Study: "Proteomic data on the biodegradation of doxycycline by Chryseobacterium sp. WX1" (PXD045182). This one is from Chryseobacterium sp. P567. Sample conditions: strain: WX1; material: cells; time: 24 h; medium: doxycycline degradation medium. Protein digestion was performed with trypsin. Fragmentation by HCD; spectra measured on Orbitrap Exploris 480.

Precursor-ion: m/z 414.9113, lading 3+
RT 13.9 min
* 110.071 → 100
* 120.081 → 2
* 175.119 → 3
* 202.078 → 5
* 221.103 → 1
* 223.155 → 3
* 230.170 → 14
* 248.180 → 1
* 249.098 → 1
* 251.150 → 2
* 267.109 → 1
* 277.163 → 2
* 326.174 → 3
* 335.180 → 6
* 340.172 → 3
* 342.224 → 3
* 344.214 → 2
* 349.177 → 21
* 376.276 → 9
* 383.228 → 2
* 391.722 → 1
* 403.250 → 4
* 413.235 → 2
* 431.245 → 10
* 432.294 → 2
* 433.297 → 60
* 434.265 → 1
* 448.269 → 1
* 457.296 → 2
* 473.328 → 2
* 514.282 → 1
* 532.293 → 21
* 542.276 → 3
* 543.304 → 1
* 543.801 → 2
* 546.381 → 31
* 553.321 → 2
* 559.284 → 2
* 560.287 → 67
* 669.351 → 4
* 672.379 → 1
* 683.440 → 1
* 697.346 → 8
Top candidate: [TMT6plex]-GGSEHLGK[TMT6plex]
Confidence: 0.99
Modified residues: a TMT 6/10/11-plex tag on the N-terminus and a TMT 6/10/11-plex tag on K8; Theoretical neutral mass: 1241.7134 Da; Error: -1.1 ppm; Share of listed intensity explained: 90%; Precursor neutral mass: 1241.712 Da; Stretches of unproven order: G1-G2
Fragment annotation:
* 110.071 → 100 = imm(H)
* 120.081 → 2 = none
* 175.119 → 3 = none
* 202.078 → 5 = none
* 221.103 → 1 = none
* 223.155 → 3 = internal HL-CO
* 230.170 → 14 = whole tag
* 248.180 → 1 = none
* 249.098 → 1 = internal EH-H2O
* 251.150 → 2 = internal HL
* 267.109 → 1 = internal EH
* 277.163 → 2 = none
* 326.174 → 3 = none
* 335.180 → 6 = none
* 340.172 → 3 = b5-H2O++
* 342.224 → 3 = y4++
* 344.214 → 2 = b2
* 349.177 → 21 = b5++
* 376.276 → 9 = y1
* 383.228 → 2 = none
* 391.722 → 1 = none
* 403.250 → 4 = a3
* 413.235 → 2 = b3-H2O
* 431.245 → 10 = b3
* 432.294 → 2 = none
* 433.297 → 60 = y2
* 434.265 → 1 = none
* 448.269 → 1 = none
* 457.296 → 2 = none
* 473.328 → 2 = none
* 514.282 → 1 = none
* 532.293 → 21 = a4
* 542.276 → 3 = b4-H2O
* 543.304 → 1 = none
* 543.801 → 2 = none
* 546.381 → 31 = y3
* 553.321 → 2 = none
* 559.284 → 2 = none
* 560.287 → 67 = b4
* 669.351 → 4 = a5
* 672.379 → 1 = none
* 683.440 → 1 = y4
* 697.346 → 8 = b5